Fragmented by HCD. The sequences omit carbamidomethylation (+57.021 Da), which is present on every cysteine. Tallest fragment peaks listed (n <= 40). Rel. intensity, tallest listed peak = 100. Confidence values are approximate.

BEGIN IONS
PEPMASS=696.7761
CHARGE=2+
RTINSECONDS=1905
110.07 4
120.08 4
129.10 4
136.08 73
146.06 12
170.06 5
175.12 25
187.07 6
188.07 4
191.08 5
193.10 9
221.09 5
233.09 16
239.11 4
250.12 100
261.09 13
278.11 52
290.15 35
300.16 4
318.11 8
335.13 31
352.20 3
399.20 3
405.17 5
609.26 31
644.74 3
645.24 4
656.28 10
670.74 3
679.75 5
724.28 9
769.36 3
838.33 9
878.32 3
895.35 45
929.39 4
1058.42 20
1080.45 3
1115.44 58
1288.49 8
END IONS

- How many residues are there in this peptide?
  Residues: 12.

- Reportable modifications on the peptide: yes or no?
  No reportable modification.

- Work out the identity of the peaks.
  y1 (175.12), y2 (290.15), y3 (405.17), y5 (609.26), y6 (724.28), y7 (838.33), y8 (895.35), y9 (1058.42), y10 (1115.44), b2 (278.11), b3 (335.13), y8-NH3 (878.32), b2-NH3 (261.09), b3-NH3 (318.11), a2 (250.12), internal YG-CO (193.10), internal YG (221.09), F immonium (120.08), Y immonium (136.08)

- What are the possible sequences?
  NYGYGNDGFDDR, 99%